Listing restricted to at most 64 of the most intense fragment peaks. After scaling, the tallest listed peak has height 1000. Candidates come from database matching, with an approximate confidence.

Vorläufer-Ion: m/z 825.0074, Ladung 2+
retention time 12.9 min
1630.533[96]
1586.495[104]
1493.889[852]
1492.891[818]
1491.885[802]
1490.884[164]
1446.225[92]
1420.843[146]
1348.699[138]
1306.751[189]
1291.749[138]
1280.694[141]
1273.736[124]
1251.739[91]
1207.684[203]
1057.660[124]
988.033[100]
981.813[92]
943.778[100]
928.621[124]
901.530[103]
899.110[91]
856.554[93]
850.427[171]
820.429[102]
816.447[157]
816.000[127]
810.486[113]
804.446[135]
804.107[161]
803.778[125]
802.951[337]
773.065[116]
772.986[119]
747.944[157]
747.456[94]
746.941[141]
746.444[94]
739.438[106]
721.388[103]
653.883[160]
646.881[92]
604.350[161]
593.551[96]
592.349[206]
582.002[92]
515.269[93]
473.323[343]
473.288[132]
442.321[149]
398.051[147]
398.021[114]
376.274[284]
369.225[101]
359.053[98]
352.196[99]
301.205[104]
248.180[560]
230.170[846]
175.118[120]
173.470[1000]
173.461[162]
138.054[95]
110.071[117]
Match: (+229.16)-IVK(+229.16)EESEK(+229.16)
Match confidence: 99%
Calculated mass: 1648.0016 Da; Error: -0.8 ppm; Bonds covered: 6 of 7; Species: Chaetomium thermophilum; Neutral mass: 1648.000 Da; Order not fixed by the main ion series: S6-E7
Marked peaks:
1630.533[96] ?
1586.495[104] ?
1493.889[852] ?
1492.891[818] ?
1491.885[802] ?
1490.884[164] ?
1446.225[92] ?
1420.843[146] ?
1348.699[138] ?
1306.751[189] y7
1291.749[138] ?
1280.694[141] ?
1273.736[124] b7
1251.739[91] ?
1207.684[203] y6
1057.660[124] b5
988.033[100] ?
981.813[92] ?
943.778[100] ?
928.621[124] b4
901.530[103] ?
899.110[91] ?
856.554[93] ?
850.427[171] y5
820.429[102] ?
816.447[157] ?
816.000[127] precursor-H2O^2
810.486[113] ?
804.446[135] ?
804.107[161] ?
803.778[125] ?
802.951[337] ?
773.065[116] ?
772.986[119] ?
747.944[157] ?
747.456[94] ?
746.941[141] ?
746.444[94] ?
739.438[106] ?
721.388[103] y4
653.883[160] y7^2
646.881[92] ?
604.350[161] y6^2
593.551[96] ?
592.349[206] y3
582.002[92] ?
515.269[93] ?
473.323[343] ?
473.288[132] ?
442.321[149] b2
398.051[147] ?
398.021[114] ?
376.274[284] y1
369.225[101] ?
359.053[98] ?
352.196[99] y4-H2O^2
301.205[104] ?
248.180[560] ?
230.170[846] cleaved tag
175.118[120] ?
173.470[1000] ?
173.461[162] ?
138.054[95] ?
110.071[117] ?

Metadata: Organism: Thermochaetoides thermophila. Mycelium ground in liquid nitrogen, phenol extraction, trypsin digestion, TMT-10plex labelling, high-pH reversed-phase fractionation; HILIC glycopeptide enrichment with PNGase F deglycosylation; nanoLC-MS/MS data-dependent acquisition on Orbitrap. Sample details: strain: CGMCC 3.17990; material: mycelium; medium: CCM medium; time: 3 days growth; temperature: 30, 50 and 55 °C mixed in one TMT set; fraction: 14. Proteins were proteolysed with trypsin. Instrument and fragmentation method: Q Exactive Plus, HCD.